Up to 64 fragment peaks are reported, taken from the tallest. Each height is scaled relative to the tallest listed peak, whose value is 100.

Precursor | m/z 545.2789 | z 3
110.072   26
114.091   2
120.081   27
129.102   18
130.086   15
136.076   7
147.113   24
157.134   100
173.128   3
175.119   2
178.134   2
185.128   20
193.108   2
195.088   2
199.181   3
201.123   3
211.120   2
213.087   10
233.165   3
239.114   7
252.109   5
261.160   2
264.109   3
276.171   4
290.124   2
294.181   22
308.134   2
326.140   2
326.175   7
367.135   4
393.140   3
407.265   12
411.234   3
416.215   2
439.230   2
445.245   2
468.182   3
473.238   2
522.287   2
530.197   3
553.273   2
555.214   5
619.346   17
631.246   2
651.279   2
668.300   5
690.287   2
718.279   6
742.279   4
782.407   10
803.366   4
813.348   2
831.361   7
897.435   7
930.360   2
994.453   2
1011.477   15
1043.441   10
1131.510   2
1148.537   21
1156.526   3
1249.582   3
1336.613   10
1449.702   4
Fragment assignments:
m/z 147.113: y1 +K
m/z 294.181: y2 +F
m/z 407.265: y3 +L
m/z 522.287: y4 +D
m/z 619.346: y5 +P
m/z 782.407: y6 +Y
m/z 897.435: y7 +D
m/z 1011.477: y8 +N
m/z 1148.537: y9 +H
m/z 1249.582: y10 +T
m/z 1336.613: y11 +S
m/z 1449.702: y12 +I
m/z 185.128: b2 +AI
m/z 129.102: y1-18
m/z 130.086: y1-17
m/z 276.171: y2-18
m/z 994.453: y8-17
m/z 1131.510: y9-17
m/z 157.134: a2
m/z 173.128: int(IS-28)
m/z 201.123: int(IS)
m/z 211.120: int(TH-28)
m/z 213.087: int(PD)
m/z 233.165: int(LF-28)
m/z 239.114: int(TH)
m/z 252.109: int(HN)
m/z 261.160: int(LF)
m/z 367.135: int(HND)
m/z 393.140: int(NDY)
m/z 439.230: int(ISTH)
m/z 468.182: int(THND)
m/z 473.238: int(PDLF)
m/z 530.197: int(HNDY)
m/z 110.072: immonium H
m/z 120.081: immonium F
m/z 136.076: immonium Y
Sequence: AIISTHNDYPDLFK
ID confidence: 99%
Mods: none
Elemental formula: C75H112N18O23
Calculated mass: 1632.8148 Da
Precursor error: +0.1 ppm
Matched intensity: 82%
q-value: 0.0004

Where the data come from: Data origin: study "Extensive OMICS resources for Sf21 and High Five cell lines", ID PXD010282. The study's record names Spodoptera frugiperda and Trichoplusia ni. Sample conditions: strain: Sf21; material: cells; extract: tryptic peptides, high pH reversed-phase prefractionated; method: MaxQuant Andromeda peak list, HCD FTMS. Proteins were cut into peptides with trypsin. Fragment m/z values are singly charged equivalents where a charge could be assigned, and as recorded otherwise.